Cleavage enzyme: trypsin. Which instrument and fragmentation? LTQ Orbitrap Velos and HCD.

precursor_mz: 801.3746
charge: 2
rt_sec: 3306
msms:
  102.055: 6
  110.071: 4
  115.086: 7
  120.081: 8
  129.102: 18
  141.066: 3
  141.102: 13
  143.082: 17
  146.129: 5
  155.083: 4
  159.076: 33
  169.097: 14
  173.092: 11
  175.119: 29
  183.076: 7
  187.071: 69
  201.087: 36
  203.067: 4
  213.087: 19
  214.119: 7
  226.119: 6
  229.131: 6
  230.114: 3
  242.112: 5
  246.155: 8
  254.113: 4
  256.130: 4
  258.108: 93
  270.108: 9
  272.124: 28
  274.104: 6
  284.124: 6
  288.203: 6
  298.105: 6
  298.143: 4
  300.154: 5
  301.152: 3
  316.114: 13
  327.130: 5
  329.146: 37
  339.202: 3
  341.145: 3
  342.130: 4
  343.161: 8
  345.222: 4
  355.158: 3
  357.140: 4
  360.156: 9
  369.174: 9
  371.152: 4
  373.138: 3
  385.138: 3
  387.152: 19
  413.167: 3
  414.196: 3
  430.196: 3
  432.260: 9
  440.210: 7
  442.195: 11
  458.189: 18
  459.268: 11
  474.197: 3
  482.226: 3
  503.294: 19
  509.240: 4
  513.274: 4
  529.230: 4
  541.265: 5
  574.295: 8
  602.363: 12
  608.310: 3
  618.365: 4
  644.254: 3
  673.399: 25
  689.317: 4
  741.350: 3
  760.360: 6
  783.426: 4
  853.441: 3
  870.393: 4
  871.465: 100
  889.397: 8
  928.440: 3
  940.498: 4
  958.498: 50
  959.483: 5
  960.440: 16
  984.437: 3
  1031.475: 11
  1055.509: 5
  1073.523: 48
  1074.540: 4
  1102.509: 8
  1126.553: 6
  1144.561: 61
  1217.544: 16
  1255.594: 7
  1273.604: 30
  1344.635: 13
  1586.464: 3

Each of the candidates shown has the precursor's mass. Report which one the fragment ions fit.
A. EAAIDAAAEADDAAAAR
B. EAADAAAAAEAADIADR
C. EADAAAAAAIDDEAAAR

The answer is A. Ion matches (b and y): 13 for A, 9 for B and 10 for C.

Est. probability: 0.99
Assigned peaks: 175.119 [y1 +R], 246.155 [y2 +A], 459.268 [y5 +AAA], 574.295 [y6 +D], 689.317 [y7 +D], 760.360 [y8 +A], 889.397 [y9 +E], 960.440 [y10 +A], 1031.475 [y11 +A], 1102.509 [y12 +A], 1217.544 [y13 +D], 201.087 [b2 +EA], 272.124 [b3 +A], 229.131 [y2-17], 183.076 [b2-18], 254.113 [b3-18], 482.226 [b5-18], 102.055 [a1], 173.092 [a2]